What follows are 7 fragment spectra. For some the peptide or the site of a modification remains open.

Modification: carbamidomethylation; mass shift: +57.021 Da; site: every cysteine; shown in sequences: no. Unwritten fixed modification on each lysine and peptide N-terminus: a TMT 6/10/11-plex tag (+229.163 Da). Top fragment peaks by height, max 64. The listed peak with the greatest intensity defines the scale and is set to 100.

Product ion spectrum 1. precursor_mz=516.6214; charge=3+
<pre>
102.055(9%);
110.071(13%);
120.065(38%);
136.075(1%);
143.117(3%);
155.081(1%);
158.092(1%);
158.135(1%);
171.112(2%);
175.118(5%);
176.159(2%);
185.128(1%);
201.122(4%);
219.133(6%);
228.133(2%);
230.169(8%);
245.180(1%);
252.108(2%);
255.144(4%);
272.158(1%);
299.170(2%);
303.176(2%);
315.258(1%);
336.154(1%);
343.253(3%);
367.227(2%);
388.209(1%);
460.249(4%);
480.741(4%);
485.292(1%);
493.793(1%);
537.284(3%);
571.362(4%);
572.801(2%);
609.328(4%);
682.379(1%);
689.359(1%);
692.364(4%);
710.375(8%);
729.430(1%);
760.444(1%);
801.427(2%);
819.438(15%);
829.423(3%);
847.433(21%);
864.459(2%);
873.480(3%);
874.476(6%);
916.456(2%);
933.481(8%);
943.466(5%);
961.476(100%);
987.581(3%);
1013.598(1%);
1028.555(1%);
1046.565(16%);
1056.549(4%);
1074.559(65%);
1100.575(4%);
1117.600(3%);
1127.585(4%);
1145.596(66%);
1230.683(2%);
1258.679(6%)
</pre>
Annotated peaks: 120.07 is y1, 219.13 is y2, 367.23 is b1, 609.33 is b4, 710.38 is b5, 847.43 is b6, 961.48 is b7, 1074.56 is b8, 1145.60 is b9, 1258.68 is b10, 102.06 is y1-H2O, 201.12 is y2-H2O, 272.16 is y3-H2O, 692.36 is b5-H2O, 829.42 is b6-H2O, 943.47 is b7-H2O, 1056.55 is b8-H2O, 1127.59 is b9-H2O, 682.38 is a5, 819.44 is a6, 933.48 is a7, 1046.57 is a8, 1117.60 is a9, 1230.68 is a10, 143.12 is internal AV-CO, 171.11 is internal AV, 185.13 is internal LA, 228.13 is internal NL, 252.11 is internal HN, 299.17 is internal NLA, 110.07 is immonium H, 230.17 is whole tag
Candidates, best first:
  HGANTHNLALAVT (confidence 98%)
Precursor mass error: +0.3 ppm

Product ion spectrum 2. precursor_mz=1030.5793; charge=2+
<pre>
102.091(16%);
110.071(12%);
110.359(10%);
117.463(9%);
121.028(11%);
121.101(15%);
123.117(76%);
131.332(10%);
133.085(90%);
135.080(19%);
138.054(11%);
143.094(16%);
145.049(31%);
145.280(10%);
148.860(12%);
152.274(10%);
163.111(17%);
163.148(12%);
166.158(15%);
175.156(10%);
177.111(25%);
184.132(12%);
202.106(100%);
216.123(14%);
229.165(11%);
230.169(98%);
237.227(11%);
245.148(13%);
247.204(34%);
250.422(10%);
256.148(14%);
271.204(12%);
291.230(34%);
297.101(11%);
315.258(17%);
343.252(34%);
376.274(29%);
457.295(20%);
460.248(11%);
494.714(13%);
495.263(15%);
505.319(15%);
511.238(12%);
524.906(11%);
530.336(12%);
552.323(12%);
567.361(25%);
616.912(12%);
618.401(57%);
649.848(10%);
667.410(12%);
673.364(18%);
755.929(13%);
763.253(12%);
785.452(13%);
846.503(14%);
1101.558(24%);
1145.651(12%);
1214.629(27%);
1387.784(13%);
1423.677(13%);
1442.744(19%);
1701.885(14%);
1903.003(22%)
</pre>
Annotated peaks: no ion series assigned
Candidates, best first: unknown

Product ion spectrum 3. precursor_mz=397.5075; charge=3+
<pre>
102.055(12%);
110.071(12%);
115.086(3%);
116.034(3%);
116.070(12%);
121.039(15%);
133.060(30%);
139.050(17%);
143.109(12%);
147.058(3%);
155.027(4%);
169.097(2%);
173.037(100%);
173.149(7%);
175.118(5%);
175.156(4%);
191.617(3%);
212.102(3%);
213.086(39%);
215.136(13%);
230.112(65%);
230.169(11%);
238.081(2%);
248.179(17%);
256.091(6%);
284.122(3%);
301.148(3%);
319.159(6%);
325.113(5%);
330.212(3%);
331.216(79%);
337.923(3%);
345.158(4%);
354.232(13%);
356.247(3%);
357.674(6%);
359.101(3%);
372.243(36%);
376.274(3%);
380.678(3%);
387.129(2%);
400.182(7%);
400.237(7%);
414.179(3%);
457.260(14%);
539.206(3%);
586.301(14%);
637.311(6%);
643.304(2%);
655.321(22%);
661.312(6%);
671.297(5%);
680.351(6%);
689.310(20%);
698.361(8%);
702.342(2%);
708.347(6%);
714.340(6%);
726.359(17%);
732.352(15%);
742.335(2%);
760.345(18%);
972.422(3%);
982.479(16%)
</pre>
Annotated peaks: no ion series assigned
Candidates, best first: unassigned

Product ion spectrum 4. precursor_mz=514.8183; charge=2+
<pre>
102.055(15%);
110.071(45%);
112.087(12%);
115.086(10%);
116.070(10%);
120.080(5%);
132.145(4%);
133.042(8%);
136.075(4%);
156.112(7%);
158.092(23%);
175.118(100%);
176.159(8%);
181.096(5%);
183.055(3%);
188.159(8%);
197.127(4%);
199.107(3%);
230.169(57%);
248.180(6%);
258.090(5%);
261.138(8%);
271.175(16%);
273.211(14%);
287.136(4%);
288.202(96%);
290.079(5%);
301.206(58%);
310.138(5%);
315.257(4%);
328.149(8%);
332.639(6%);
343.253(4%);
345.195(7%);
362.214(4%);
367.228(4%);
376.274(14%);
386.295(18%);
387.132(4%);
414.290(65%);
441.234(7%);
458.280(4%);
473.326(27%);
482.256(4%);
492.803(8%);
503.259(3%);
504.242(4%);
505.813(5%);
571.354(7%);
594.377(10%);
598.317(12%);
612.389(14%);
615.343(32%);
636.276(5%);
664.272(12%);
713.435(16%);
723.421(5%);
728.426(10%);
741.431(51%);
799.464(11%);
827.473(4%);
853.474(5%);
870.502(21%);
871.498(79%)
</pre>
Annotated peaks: 175.12 is y1, 288.20 is y2, 615.34 is y5, 728.43 is y6, 301.21 is b1, 414.29 is b2, 612.39 is b4, 741.43 is b5, 158.09 is y1-NH3, 271.18 is y2-NH3, 598.32 is y5-NH3, 594.38 is b4-H2O, 723.42 is b5-H2O, 273.21 is a1, 386.30 is a2, 713.44 is a5, 505.81 is prec-H2O++, 181.10 is internal PT-H2O, 199.11 is internal PT, 310.14 is internal PTE-H2O, 328.15 is internal PTE, 441.23 is internal IPTE, 102.06 is immonium E, 112.09 is immonium R-NH3, 230.17 is whole tag
Candidates, best first:
  AIPTELR (confidence 55%)
  something unlisted (confidence 45%)

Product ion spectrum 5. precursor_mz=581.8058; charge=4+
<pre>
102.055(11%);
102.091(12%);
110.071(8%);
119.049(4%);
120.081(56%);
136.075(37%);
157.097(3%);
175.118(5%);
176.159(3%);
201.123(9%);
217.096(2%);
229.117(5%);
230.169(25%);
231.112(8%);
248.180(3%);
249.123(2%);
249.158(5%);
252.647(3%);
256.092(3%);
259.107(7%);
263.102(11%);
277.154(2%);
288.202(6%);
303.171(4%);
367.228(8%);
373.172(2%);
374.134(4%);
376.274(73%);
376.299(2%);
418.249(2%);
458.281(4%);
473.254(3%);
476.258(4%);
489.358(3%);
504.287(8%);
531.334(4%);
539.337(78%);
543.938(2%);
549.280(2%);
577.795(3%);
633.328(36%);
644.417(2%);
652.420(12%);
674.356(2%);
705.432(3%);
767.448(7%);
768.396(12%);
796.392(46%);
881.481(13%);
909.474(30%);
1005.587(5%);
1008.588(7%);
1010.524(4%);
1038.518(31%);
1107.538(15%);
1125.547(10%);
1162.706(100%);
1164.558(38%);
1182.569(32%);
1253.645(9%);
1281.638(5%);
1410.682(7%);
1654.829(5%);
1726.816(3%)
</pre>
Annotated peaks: 376.27 is y1, 539.34 is y2, 652.42 is y3, 767.45 is y4, 367.23 is b1, 504.29 is b2, 252.65 is b2++, 633.33 is b3, 796.39 is b4, 909.47 is b5, 1038.52 is b6, 1125.55 is b7, 1182.57 is b8, 1281.64 is b9, 1410.68 is b10, 1107.54 is b7-H2O, 1164.56 is b8-H2O, 768.40 is a4, 881.48 is a5, 1010.52 is a6, 1253.65 is a9, 157.10 is internal GV, 201.12 is internal VE-CO, 229.12 is internal VE, 249.16 is internal YL-CO, 263.10 is internal FD, 277.15 is internal YL, 373.17 is internal ESGV, 102.06 is immonium E, 110.07 is immonium H, 120.08 is immonium F, 136.08 is immonium Y, 230.17 is whole tag
Candidates, best first:
  HHEYLESGVEFDLYK (confidence 99%)
Precursor mass error: +2.2 ppm

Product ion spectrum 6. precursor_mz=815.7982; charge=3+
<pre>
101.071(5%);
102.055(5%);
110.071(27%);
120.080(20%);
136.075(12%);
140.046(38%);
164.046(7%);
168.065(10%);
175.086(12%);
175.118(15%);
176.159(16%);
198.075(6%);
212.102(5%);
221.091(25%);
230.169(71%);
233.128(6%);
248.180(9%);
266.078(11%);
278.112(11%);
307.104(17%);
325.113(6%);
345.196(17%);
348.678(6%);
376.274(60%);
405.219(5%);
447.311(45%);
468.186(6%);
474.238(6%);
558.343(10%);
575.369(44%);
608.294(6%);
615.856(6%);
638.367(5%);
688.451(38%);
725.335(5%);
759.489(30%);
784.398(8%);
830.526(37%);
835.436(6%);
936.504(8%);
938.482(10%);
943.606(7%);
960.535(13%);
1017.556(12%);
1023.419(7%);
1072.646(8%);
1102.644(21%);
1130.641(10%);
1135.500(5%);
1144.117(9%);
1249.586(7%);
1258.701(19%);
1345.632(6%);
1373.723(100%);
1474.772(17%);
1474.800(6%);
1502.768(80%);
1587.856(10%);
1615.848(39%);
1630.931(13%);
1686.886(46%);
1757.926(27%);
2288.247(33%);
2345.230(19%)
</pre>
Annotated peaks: no ion series assigned
Candidates, best first: not identified

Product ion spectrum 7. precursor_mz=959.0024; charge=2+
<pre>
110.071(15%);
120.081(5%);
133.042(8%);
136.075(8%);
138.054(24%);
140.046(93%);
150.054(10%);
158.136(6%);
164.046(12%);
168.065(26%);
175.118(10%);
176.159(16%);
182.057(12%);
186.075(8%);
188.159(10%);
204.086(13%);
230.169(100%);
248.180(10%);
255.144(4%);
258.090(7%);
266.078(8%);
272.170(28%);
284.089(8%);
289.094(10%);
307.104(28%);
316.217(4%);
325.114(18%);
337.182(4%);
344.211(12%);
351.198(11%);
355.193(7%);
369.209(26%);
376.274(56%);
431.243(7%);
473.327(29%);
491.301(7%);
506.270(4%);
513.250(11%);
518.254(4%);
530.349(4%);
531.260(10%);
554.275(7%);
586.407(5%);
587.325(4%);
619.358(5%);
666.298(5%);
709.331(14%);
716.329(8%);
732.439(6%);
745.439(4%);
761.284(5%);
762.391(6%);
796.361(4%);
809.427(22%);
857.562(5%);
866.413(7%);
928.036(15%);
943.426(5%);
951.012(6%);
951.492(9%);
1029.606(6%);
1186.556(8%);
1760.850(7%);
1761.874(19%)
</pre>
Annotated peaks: 376.27 is y1, 491.30 is y2, 619.36 is y3, 732.44 is y4, 344.21 is b1, 431.24 is b2, 709.33 is b4, 796.36 is b5, 943.43 is b6, 316.22 is a1, 120.08 is immonium F, 136.08 is immonium Y, 230.17 is whole tag
Candidates, best first:
  NSYDSFIELQDK (confidence 98%)
Precursor mass error: -1.6 ppm

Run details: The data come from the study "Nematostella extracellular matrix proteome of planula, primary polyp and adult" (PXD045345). Species sampled: Nematostella vectensis. Protease for the digest: trypsin. Source instrument: Q Exactive.